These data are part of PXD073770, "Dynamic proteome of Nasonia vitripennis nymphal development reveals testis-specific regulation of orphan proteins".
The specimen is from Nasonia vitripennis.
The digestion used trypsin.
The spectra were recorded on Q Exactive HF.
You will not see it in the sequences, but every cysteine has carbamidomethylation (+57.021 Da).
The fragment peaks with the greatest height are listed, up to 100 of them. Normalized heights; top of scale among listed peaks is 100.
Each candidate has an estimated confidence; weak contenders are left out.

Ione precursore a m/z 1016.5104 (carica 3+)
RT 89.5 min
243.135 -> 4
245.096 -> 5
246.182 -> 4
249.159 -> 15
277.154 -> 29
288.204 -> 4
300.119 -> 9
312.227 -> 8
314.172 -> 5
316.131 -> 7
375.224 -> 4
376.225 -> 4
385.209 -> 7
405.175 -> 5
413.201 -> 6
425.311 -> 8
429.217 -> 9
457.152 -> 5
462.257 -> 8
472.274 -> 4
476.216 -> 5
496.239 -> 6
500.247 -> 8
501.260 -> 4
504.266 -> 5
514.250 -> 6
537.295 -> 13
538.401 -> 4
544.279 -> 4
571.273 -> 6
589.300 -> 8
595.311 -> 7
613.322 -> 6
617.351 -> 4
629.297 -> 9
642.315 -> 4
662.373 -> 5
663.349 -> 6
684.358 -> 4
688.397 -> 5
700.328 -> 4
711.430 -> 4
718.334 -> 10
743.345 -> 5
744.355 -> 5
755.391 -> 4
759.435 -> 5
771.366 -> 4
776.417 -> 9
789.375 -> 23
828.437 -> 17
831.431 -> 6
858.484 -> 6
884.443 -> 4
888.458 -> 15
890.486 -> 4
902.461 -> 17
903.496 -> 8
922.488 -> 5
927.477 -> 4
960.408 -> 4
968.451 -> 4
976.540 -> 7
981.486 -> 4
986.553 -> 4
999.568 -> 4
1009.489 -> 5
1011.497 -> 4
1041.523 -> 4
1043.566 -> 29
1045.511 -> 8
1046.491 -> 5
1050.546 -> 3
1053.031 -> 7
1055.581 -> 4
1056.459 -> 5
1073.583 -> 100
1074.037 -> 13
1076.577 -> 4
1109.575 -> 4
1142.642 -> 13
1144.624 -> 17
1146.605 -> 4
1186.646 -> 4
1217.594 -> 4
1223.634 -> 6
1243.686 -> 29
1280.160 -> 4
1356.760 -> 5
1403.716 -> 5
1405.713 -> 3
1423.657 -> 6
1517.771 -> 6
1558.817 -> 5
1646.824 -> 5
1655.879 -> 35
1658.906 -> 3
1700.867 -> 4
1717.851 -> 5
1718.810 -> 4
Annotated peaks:
m/z 246.182: y2 +VK
m/z 375.224: y3 +E
m/z 462.257: y4 +S
m/z 662.373: y6 +SL
m/z 776.417: y7 +N
m/z 976.540: y9 +SI
m/z 1073.583: y10 +P
m/z 537.295: y10++
m/z 1186.646: y11 +L
m/z 1243.686: y12 +G
m/z 1403.716: y13 +C
m/z 1517.771: y14 +N
m/z 1646.824: y15 +E
m/z 1717.851: y16 +A
m/z 405.175: b4
m/z 476.216: b5 +A
m/z 589.300: b6 +L
m/z 718.334: b7 +E
m/z 789.375: b8 +A
m/z 902.461: b9 +I
m/z 1217.594: b12 +PM[+15.9949]A
m/z 1055.581: y10-H2O
m/z 700.328: b7-H2O
m/z 771.366: b8-H2O
m/z 884.443: b9-H2O
m/z 981.486: b10-H2O
m/z 314.172: int. ALE
m/z 316.131: int. PM[+15.9949]A
m/z 385.209: int. ALEA
m/z 429.217: int. AIPM[+15.9949]
m/z 629.297: int. PM[+15.9949]ALAE
Assignment: AFADALEAIPM[+15.9949]ALAENCGLPSINSLSEVK, very high, 99%
Monoisotopic mass: 3046.4991 Da
Error: +3.4 ppm
Intensity explained: 41%
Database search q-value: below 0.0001
Protein: T-complex protein 1 subunit epsilon (100115898, A0A7M7G6V9)
Neutral mass: 3046.509 Da